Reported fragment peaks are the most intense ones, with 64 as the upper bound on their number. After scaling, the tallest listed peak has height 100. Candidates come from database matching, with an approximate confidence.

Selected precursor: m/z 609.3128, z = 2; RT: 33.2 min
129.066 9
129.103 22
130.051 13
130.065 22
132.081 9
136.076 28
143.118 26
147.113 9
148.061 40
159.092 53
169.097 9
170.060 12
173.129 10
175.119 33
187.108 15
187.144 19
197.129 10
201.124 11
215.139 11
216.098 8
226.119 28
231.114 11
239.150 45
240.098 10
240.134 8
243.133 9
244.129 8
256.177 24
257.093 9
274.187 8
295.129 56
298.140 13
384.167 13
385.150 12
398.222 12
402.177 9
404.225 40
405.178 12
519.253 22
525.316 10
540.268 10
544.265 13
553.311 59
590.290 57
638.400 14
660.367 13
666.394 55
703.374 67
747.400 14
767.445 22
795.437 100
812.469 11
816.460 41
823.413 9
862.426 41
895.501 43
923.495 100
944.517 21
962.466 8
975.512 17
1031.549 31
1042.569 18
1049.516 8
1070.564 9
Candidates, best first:
1. VRPAELEQFE (99%)
PTMs: none
Monoisotopic mass: 1216.6088 Da
Explained intensity: 43%
Bonds covered: 6 of 9
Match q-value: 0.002
Taxon: Homo sapiens
Observed mass: 1216.611 Da
Peptide ends: one end was not made by the enzyme
Order taken from the database: V1-R2, P3-E5
Peak assignments: y1-H2O 130.051 | y1 148.061 | b2-NH3 239.150 | b2 256.177 | y2 295.129 | internal PAE 298.140 | b7^2 398.222 | y3-H2O 405.178 | a5 525.316 | internal PAELE 540.268 | b5 553.311 | a6 638.400 | b6 666.394 | a7 767.445 | b7 795.437 | a8 895.501 | b8 923.495 | a9 1042.569 | b9 1070.564

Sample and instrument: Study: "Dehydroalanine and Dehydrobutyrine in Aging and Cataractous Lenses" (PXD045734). In terms of species, the sample is from Homo sapiens. Recorded for this sample: material: lens fiber cells; extract: urea-insoluble fraction. Proteins were proteolysed with trypsin. Acquisition details: instrument Q Exactive, fragmentation HCD.